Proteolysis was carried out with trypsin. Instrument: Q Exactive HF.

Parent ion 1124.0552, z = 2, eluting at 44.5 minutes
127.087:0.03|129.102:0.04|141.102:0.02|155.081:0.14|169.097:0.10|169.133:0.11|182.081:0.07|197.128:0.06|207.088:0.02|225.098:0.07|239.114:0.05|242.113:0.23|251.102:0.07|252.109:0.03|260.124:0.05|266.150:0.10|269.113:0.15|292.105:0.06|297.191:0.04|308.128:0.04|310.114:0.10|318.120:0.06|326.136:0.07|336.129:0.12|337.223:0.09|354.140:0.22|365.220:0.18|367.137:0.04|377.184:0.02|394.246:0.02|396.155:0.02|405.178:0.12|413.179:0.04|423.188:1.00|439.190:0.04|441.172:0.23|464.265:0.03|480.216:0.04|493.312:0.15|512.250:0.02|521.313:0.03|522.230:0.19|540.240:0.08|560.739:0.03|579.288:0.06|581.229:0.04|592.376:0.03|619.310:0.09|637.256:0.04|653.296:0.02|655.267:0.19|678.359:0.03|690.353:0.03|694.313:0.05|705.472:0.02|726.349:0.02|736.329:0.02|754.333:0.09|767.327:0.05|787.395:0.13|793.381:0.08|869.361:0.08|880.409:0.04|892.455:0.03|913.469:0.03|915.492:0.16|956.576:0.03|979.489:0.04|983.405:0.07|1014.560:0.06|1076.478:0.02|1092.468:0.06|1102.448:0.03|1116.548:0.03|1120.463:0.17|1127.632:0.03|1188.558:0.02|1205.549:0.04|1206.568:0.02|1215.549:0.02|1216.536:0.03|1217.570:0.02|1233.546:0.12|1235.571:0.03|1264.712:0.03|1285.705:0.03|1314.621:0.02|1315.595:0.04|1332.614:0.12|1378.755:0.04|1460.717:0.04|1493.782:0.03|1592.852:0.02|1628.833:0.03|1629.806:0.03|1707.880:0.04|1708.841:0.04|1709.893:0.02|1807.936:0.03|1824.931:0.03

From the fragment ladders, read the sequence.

The precursor m/z of 1124.0552 at charge 2+ translates to a neutral mass of 2246.096 Da.

y ladder from the C-terminus, baseline water + proton = 19.018:
y1 182.081: +163.063 = Y
y2 269.113: +87.032 = S
y3 326.136: +57.023 = G
y4 423.188: +97.052 = P
y6 619.310: +196.122 = perhaps P + V (order unknown)
y7 690.353: +71.043 = A
y8 787.395: +97.042 = P
y9 915.492: +128.097 = K
y10 1014.560: +99.068 = V
y11 1127.632: +113.072 = L/I
MH+ exceeds the last y ion by 1119.47, corresponding to unidentified residues

b ladder (N-terminus first), start = proton (1.007):
b 354.140: +353.133 = unidentified residues
b 441.172: +87.032 = S
b 540.240: +99.068 = V
b 655.267: +115.027 = D
b 754.333: +99.066 = V
b 869.361: +115.028 = D
b 983.405: +114.044 = N
b 1120.463: +137.058 = H
b 1233.546: +113.083 = L/I
b 1332.614: +99.068 = V
b 1460.717: +128.103 = K
b 1824.931: +364.214 = unidentified residues

From these steps alone: (353.133 Da)SVDVDNHLVKPA(196.122 Da)PGSY. Mass does not tell L from I, so L stands for either.

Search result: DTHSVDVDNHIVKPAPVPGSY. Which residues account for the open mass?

The gap of 353.133 is DTH, calculated 353.134.
The gap of 196.122 is PV, calculated 196.121.
Total: 2246.097 Da calculated, 2246.096 Da from the precursor.

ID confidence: firm
Explained peaks: 127.087 internal PG-CO | 141.102 internal PA-CO | 155.081 internal PG | 169.097 internal PA | 169.133 internal PV-CO | 182.081 y1+ | 197.128 internal PV | 207.088 internal HS-H2O | 225.098 internal HS | 239.114 internal TH | 242.113 internal PGS | 251.102 y2-H2O+ | 252.109 internal NH | 266.150 internal PAP | 269.113 y2+ | 297.191 internal KPA | 308.128 y3-H2O+ | 326.136 y3+ | 336.129 b3-H2O+ | 354.140 b3+ | 365.220 internal PAPV | 367.137 internal DNH | 394.246 internal KPAP | 405.178 y4-H2O+ | 413.179 a4+ | 423.188 y4+ | 439.190 internal HSVD | 441.172 b4+ | 464.265 internal NHIV | 480.216 internal DNHI | 512.250 a5+ | 522.230 b5-H2O+ | 540.240 b5+ | 560.739 b10++ | 619.310 y6+ | 637.256 b6-H2O+ | 655.267 b6+ | 690.353 y7+ | 736.329 b7-H2O+ | 754.333 b7+ | 787.395 y8+ | 869.361 b8+ | 915.492 y9+ | 983.405 b9+ | 1014.560 y10+ | 1092.468 a10+ | 1102.448 b10-H2O+ | 1120.463 b10+ | 1127.632 y11+ | 1205.549 a11+ | 1215.549 b11-H2O+ | 1216.536 b11-NH3+ | 1233.546 b11+ | 1264.712 y12+ | 1314.621 b12-H2O+ | 1315.595 b12-NH3+ | 1332.614 b12+ | 1378.755 y13+ | 1460.717 b13+ | 1493.782 y14+ | 1592.852 y15+ | 1707.880 y16+ | 1708.841 b16-NH3+ | 1824.931 b17+